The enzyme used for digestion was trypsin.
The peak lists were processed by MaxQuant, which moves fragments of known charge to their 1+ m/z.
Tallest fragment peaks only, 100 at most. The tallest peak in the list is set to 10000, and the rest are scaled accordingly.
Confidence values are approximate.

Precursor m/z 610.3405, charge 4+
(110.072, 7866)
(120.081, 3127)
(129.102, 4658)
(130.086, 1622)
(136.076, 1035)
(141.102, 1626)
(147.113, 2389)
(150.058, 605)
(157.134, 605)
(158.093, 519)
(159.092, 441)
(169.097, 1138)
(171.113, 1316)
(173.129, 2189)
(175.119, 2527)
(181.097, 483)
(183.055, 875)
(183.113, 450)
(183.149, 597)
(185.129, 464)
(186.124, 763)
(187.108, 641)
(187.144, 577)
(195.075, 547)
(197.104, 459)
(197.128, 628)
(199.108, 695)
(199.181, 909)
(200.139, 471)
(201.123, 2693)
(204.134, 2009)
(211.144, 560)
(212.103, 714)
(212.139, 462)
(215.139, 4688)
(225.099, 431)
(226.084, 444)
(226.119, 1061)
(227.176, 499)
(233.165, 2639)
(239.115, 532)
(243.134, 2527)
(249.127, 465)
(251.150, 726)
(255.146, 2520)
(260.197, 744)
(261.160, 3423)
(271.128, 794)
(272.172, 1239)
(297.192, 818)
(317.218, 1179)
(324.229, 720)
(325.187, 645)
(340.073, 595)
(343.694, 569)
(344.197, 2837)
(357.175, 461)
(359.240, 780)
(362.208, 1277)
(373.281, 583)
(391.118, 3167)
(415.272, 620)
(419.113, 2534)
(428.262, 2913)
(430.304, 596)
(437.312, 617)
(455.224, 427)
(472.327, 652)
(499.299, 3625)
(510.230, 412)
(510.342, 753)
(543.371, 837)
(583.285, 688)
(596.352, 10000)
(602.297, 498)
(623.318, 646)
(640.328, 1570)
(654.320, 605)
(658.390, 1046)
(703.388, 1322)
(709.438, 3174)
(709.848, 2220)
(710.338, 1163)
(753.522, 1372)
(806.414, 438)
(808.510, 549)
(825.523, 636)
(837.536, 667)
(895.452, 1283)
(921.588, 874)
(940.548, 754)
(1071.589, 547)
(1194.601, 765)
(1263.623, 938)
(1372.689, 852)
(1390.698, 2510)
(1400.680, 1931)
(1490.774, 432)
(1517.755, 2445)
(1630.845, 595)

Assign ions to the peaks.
{"y1": 175.12, "y2": 272.17, "y4": 428.26, "y5": 499.30, "y6": 596.35, "y7": 709.44, "y8": 808.51, "y9": 921.59, "b2": 186.12, "b6": 640.33, "b9": 895.45, "b12": 1194.60, "b14++": 709.85, "b15": 1517.76, "b16": 1630.85, "y1-NH3": 158.09, "y2-NH3": 255.15, "b2-NH3": 169.10, "b13-H2O": 1263.62, "b14-H2O": 1400.68, "int(PAG)": 226.12, "int(PAGV)": 325.19, "Imm-H": 110.07}

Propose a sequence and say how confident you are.
KGPDELPSAIADSHVIVIPAGVPR
How sure: 99%

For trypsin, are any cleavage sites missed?
Missed after K1; count 1.

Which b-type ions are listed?
b2, b6, b9, b12, b14, b15 and b16.

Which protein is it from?
Malate dehydrogenase (LOC118274552, A0A9R0EP79, Spodoptera frugiperda), residues 86 to 109; it is shared, with other genes numbering 1.

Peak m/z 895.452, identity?
m/z 895.452 is identified as b9, representing the first 9 residues (KGPDELPSA), charge 1+.